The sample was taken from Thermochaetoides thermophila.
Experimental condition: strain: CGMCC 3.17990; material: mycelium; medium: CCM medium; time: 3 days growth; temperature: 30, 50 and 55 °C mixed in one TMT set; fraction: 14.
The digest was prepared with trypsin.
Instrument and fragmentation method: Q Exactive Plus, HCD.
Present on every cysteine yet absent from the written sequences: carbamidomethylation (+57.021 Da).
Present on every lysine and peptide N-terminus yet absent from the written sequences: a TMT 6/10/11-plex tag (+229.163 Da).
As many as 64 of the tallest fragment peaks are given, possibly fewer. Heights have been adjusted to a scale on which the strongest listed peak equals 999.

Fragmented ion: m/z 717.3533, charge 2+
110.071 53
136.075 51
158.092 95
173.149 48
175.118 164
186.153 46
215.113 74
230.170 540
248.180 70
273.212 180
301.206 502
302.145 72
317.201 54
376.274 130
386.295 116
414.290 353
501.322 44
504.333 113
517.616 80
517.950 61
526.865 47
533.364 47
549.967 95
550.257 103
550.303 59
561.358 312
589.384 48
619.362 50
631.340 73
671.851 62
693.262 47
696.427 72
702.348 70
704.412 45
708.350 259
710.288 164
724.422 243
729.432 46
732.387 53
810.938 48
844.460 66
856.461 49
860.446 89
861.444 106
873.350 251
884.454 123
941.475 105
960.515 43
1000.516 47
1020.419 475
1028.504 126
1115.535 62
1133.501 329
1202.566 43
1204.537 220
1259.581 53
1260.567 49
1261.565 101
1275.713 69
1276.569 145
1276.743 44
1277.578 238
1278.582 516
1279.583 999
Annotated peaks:
136.075  Y immonium
158.092  y_1-NH3
175.118  y_1
215.113  y_2-NH3
230.170  whole tag
273.212  a_1
301.206  b_1
302.145  y_3-NH3
386.295  a_2
414.290  b_2
533.364  a_3
550.257  y_6
561.358  b_3
693.262  y_7-NH3
696.427  a_4
708.350  prec-H2O²⁺
710.288  y_7
724.422  b_4
856.461  a_5
873.350  y_8
884.454  b_5
941.475  b_6
1000.516  a_7
1020.419  y_9
1028.504  b_7
1115.535  b_8
1133.501  y_10
1202.566  b_9
1259.581  b_10
Proposed sequence: AIFYCGSSSGR (0.99)
Modifications: only the fixed ones
Molecular formula: C59[13C]4H97N16[15N]O19S
Calculated mass: 1432.6972 Da
Precursor error: -3.6 ppm
Bonds covered: 10 of 10
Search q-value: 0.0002
Protein's organism: Chaetomium thermophilum
Observed mass: 1432.692 Da